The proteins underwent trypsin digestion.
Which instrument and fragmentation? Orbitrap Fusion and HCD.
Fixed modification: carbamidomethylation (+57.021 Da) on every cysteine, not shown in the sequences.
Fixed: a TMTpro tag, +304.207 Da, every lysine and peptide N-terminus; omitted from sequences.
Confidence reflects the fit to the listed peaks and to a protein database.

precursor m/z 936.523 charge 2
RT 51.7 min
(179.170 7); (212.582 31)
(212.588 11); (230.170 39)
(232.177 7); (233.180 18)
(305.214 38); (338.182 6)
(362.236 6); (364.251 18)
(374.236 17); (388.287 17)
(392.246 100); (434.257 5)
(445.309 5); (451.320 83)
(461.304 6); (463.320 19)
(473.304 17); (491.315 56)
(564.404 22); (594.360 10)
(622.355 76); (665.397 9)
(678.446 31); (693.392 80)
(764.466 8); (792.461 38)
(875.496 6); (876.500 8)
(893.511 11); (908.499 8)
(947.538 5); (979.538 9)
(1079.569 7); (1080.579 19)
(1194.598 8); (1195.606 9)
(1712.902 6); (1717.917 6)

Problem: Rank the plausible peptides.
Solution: SVMAVTADDNLK
Conf.: very strong, 99%

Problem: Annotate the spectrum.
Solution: 392.246 b1 | 451.320 y1 | 693.392 b4 | 622.355 b3 | 491.315 b2 | 792.461 b5 | 305.214 intact tag | 678.446 y3 | 564.404 y2 | 463.320 a2 | 1080.579 y7 | 364.251 a1 | 473.304 b2-H2O | 893.511 b6 | 594.360 a3 | 979.538 y6 | 665.397 a4 | 1195.606 b9 isotope | 764.466 a5 | 908.499 y5 | 1194.598 b9 | 1079.569 b8 | 875.496 b6-H2O

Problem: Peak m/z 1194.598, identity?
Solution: m/z 1194.598 is assigned as b9, that is, the first 9 residues (SVMAVTADD), charge 1+.